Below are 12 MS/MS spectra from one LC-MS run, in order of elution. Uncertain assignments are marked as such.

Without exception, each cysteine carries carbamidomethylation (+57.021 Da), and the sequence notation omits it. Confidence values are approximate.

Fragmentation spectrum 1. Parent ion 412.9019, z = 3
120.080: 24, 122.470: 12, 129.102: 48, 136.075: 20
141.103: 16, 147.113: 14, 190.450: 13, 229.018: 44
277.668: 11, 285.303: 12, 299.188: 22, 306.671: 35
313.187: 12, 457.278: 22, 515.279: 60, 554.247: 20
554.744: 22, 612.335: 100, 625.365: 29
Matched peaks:
515.279: y(5)
612.335: y(6)
306.671: y(6)^2
129.102: b(2)^2
457.278: b(4)
277.668: b(5)^2
625.365: b(6)
313.187: b(6)^2
Match: KKEAPAPPKAEA (0.90)
Chemical formula: C55H93N15O17; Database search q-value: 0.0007; Residues whose order the peaks leave open: E3-A4, P8-A12

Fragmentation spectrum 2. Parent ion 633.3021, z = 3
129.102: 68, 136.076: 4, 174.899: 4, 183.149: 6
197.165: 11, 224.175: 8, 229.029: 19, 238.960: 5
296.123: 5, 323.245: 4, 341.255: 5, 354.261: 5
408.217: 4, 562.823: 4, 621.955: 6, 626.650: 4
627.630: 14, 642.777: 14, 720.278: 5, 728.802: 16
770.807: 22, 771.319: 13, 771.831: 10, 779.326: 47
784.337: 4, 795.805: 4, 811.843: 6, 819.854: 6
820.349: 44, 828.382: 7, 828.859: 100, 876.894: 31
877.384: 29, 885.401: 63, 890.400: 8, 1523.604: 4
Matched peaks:
296.123: y(2)
642.777: y(10)^2
728.802: y(12)^2
779.326: y(13)^2
828.859: y(14)^2
885.401: y(15)^2
341.255: b(3)
770.807: y(13)-17^2
819.854: y(14)-18^2
820.349: y(14)-17^2
876.894: y(15)-17^2
224.175: b(2)-18
323.245: b(3)-18
627.630: precursor-17^3
136.076: Imm-Y
Match: KLVTGDRNNSSCRNYN (0.90)
Chemical formula: C75H124N28O28S; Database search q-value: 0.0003; Residues whose order the peaks leave open: G5-D6, R7-N14, Y15-N16

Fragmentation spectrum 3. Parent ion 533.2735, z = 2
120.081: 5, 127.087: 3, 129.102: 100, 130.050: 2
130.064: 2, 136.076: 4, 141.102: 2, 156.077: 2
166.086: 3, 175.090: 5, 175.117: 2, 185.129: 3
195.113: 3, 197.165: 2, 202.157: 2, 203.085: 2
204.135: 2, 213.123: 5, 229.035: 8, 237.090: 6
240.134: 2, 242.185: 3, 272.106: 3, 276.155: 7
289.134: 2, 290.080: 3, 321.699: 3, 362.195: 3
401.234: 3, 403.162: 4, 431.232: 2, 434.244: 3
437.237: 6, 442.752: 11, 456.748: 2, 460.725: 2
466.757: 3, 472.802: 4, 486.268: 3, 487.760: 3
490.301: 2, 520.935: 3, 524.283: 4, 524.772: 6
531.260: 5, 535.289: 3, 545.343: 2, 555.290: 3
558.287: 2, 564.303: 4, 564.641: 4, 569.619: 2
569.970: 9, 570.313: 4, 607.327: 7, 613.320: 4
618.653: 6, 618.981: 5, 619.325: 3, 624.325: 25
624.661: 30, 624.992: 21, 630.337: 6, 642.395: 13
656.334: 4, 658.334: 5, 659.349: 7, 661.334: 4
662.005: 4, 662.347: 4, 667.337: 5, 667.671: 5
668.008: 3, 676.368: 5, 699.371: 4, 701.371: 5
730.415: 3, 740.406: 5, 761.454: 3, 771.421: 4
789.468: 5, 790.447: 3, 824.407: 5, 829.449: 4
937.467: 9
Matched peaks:
237.090: y(2)
535.289: y(5)
289.134: b(2)
531.260: b(4)
659.349: b(5)
829.449: b(7)
272.106: b(2)-17
740.406: b(6)-18
524.772: precursor-17^2
Match: KCEIKVAMS (0.90)
Chemical formula: C44H80N12O14S2; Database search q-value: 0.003; Residues whose order the peaks leave open: K1-C2, E3-I4, V6-A7, M8-S9

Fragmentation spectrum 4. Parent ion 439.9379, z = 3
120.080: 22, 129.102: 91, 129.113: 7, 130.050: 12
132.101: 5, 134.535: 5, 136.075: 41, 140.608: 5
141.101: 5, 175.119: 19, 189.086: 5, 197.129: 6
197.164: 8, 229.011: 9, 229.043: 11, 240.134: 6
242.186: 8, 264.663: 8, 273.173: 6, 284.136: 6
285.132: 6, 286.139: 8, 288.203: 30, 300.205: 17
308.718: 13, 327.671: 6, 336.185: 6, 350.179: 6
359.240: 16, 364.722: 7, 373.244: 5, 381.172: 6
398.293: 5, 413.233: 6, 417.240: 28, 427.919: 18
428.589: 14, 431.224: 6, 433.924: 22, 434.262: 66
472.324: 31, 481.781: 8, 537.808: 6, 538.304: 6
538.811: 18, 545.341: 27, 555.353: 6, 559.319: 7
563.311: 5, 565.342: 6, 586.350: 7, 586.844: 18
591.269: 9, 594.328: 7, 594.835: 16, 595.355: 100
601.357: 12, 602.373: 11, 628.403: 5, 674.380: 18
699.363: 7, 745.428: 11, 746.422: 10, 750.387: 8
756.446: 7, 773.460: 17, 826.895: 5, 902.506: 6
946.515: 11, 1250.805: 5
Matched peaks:
175.119: y(1)
288.203: y(2)
417.240: y(3)
545.341: y(4)
273.173: y(4)^2
674.380: y(5)
538.811: y(8)^2
595.355: y(9)^2
242.186: b(2)
398.293: b(3)
773.460: b(6)
902.506: y(7)-18
586.350: y(9)-18^2
586.844: y(9)-17^2
264.663: b(4)-17^2
756.446: b(6)-17
434.262: precursor-17^3
120.080: Imm-F
129.113: Imm-R
Match: KLRFVEKEIR (0.99)
Chemical formula: C60H104N18O15; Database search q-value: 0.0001; Residues whose order the peaks leave open: F4-V5

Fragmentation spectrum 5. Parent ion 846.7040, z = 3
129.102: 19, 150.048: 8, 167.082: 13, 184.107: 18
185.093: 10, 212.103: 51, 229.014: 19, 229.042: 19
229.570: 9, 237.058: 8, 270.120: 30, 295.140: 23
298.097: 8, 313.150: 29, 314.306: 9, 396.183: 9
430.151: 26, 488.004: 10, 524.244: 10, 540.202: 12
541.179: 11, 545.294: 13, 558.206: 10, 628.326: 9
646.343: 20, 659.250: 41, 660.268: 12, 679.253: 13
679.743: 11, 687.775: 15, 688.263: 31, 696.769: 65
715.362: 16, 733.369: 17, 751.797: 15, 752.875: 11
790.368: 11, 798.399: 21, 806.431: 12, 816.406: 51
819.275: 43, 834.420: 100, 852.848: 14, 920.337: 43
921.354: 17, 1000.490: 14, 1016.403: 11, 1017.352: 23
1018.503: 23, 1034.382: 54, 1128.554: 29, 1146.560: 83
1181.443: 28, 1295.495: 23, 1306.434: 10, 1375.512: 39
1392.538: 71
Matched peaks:
270.120: y(2)
430.151: y(3)
558.206: y(4)
659.250: y(5)
819.275: y(6)
920.337: y(7)
1034.382: y(8)
1181.443: y(9)
1295.495: y(10)
1392.538: y(11)
696.769: y(11)^2
852.848: y(14)^2
545.294: b(5)
646.343: b(6)
733.369: b(7)
834.420: b(8)
1018.503: b(10)
1146.560: b(11)
752.875: b(14)^2
540.202: y(4)-18
541.179: y(4)-17
1017.352: y(8)-17
1375.512: y(11)-17
687.775: y(11)-18^2
688.263: y(11)-17^2
751.797: y(12)-18^2
628.326: b(6)-18
715.362: b(7)-18
816.406: b(8)-18
1000.490: b(10)-18
1128.554: b(11)-18
806.431: a(8)
167.082: internal-PS-18
184.107: internal-PN-28
185.093: internal-PS
212.103: internal-PN
295.140: internal-PSQ-18
298.097: internal-CH
313.150: internal-PSQ
524.244: internal-PSQPN
Match: KTSDLTSTPSQPNFNTCTQCHN (0.99)
Chemical formula: C102H160N32O40S2; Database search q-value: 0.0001; Residues whose order the peaks leave open: K1-L5, P9-S10, H21-N22

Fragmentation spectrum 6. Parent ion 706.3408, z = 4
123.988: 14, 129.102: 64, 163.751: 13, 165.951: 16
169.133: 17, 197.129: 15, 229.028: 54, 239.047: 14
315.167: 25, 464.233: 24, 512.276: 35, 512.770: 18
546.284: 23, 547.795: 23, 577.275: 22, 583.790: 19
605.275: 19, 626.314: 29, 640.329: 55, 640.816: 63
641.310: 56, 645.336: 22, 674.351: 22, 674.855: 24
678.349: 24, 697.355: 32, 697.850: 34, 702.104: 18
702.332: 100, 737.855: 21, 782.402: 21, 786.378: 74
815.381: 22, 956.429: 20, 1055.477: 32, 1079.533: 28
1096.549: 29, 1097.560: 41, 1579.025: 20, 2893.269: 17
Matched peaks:
464.233: y(4)
702.332: y(13)^2
737.855: y(14)^2
786.378: y(15)^2
1055.477: b(9)
129.102: y(1)-18
Match: KFHPDTDDVPVPAPAGDQKEVDTSEK (0.60)

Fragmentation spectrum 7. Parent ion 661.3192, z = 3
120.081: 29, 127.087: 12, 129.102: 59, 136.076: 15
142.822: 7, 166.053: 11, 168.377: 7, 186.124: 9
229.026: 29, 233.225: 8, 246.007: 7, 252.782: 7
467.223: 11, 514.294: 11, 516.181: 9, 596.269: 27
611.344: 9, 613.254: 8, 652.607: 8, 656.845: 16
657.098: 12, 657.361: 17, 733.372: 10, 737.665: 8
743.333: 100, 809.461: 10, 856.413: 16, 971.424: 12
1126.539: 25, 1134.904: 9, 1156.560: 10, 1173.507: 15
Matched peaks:
467.223: y(3)
596.269: y(4)
743.333: y(5)
856.413: y(6)
1173.507: y(9)
514.294: b(5)
611.344: b(6)
809.461: b(8)
1126.539: b(11)
120.081: Imm-F
136.076: Imm-Y
Match: KTVQGPPTSDDIFEREY (0.90)
Chemical formula: C87H132N22O31; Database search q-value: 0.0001; Residues whose order the peaks leave open: K1-G5, P7-T8, S9-D11, R15-Y17

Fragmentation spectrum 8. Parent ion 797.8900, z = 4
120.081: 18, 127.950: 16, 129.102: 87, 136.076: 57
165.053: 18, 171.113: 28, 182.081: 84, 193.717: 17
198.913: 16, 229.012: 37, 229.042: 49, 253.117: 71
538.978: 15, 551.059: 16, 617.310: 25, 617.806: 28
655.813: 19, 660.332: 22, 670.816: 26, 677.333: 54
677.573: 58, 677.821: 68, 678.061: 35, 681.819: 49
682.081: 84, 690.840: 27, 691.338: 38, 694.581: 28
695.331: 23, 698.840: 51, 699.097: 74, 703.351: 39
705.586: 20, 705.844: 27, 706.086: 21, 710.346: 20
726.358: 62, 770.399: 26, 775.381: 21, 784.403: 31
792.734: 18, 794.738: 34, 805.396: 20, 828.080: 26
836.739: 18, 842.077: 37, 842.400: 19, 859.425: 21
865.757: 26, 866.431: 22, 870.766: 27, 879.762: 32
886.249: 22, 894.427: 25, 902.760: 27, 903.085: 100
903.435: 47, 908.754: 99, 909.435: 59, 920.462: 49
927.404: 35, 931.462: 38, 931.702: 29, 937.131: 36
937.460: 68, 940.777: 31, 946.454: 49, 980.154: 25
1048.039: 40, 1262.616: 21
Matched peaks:
182.081: y(1)
253.117: y(2)
866.431: y(8)
937.460: y(9)
617.310: b(10)^2
690.840: b(11)^2
726.358: b(12)^2
805.396: b(14)^2
879.762: b(23)^3
908.754: b(24)^3
946.454: b(25)^3
120.081: Imm-F
136.076: Imm-Y
617.806: b(10)^2+i
691.338: b(11)^2+i
Match: KGDYHRYLAEFATGNDRKEAAENSLVAY (0.90)
Chemical formula: C140H210N40O46; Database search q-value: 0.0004; Residues whose order the peaks leave open: K1-E10, T13-G14, N15-E19, A21-N23

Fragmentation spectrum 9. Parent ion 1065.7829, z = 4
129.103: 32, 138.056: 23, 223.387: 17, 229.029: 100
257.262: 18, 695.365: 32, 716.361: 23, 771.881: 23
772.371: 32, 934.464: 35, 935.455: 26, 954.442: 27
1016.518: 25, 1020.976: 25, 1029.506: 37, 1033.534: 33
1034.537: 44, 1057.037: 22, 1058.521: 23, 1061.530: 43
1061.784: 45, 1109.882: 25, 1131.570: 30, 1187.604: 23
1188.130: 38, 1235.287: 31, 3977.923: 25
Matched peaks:
716.361: y(6)
934.464: y(8)
1033.534: y(9)
1187.604: y(20)^2
695.365: b(6)
954.442: b(9)
771.881: b(14)^2
1016.518: y(9)-17
1061.530: precursor-17^4
1061.784: precursor-17^4+i
Match: KACVVHGSDLKDMTSEQLDDILKYHTEIVFARTSPQQ (0.60)

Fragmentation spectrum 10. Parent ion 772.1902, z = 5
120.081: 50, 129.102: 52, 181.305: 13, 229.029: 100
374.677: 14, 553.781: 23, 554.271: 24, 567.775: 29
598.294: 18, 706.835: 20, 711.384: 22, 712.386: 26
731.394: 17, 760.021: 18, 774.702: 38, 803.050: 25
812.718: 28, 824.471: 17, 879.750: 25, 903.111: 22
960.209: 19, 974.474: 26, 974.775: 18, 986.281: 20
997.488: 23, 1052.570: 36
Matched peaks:
598.294: y(5)
711.384: y(6)
824.471: y(7)
1052.570: y(9)
731.394: b(6)
997.488: b(8)
567.775: b(9)^2
774.702: b(20)^3
129.102: y(1)-18
120.081: Imm-F
Match: KFRPSDEHHPEVKADGYVDNLAEAVDLLLQHADK (0.60)

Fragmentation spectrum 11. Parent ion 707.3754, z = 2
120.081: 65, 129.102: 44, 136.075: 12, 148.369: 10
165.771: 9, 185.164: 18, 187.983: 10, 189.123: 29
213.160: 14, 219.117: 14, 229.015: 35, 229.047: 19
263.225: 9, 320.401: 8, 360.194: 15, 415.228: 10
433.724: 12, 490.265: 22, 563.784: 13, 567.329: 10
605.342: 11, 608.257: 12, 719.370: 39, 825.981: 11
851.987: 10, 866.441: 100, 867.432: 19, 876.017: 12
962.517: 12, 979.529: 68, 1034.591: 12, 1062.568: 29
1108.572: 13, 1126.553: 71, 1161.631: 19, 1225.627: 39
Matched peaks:
189.123: y(2)
719.370: b(6)
360.194: b(6)^2
866.441: b(7)
433.724: b(7)^2
979.529: b(8)
490.265: b(8)^2
1126.553: b(9)
563.784: b(9)^2
1225.627: b(10)
1108.572: y(10)-64
1062.568: b(9)-64
1161.631: b(10)-64
185.164: internal-VL-28
213.160: internal-VL
120.081: Imm-F
Match: KLTDFNFLM(+15.99)VLG (0.90)
Chemical formula: C66H104N14O18S; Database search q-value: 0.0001; Residues whose order the peaks leave open: K1-N6, L11-G12

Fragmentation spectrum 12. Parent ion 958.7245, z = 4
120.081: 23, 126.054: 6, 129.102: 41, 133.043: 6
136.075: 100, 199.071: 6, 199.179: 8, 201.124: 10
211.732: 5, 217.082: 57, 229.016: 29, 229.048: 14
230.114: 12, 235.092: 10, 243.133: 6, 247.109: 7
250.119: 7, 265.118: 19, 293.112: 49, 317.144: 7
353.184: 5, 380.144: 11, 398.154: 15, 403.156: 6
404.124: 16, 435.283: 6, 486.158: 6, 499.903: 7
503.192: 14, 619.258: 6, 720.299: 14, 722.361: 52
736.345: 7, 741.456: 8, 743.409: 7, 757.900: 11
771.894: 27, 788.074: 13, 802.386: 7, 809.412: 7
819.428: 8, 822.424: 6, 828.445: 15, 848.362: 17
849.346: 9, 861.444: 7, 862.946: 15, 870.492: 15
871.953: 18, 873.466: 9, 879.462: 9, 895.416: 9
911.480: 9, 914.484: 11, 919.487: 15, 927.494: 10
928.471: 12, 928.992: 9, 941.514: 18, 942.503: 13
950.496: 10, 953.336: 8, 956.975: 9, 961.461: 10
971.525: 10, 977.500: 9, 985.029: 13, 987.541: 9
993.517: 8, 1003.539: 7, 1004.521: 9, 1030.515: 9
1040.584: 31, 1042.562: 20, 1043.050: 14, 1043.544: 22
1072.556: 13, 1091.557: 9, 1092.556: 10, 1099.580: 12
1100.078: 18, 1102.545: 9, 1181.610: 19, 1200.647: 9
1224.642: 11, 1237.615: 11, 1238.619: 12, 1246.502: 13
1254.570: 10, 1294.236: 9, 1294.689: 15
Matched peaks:
235.092: y(2)
398.154: y(3)
736.345: y(12)^2
741.456: b(6)
870.492: b(7)
941.514: b(8)
1040.584: b(9)
1200.647: b(10)
722.361: b(12)^2
771.894: b(13)^2
828.445: b(14)^2
871.953: b(15)^2
985.029: b(17)^2
1042.562: b(18)^2
1099.580: b(19)^2
217.082: y(2)-18
380.144: y(3)-18
819.428: b(14)-18^2
862.946: b(15)-18^2
919.487: b(16)-18^2
404.124: internal-CQD
503.192: internal-VCQD
133.043: Imm-C(cam)
136.075: Imm-Y
1100.078: b(19)^2+i
Match: KIEKELEAVCQDVLSLLDNYLIKNCSETQYES (0.90)
Chemical formula: C165H267N41O59S2; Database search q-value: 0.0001; Residues whose order the peaks leave open: K1-L6, Q11-D12, L21-Q29, E31-S32

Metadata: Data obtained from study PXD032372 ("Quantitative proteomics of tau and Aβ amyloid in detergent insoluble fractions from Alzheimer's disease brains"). The sample was obtained from Homo sapiens. The digestion used Lys-N. Acquisition details: instrument Orbitrap Eclipse, fragmentation HCD.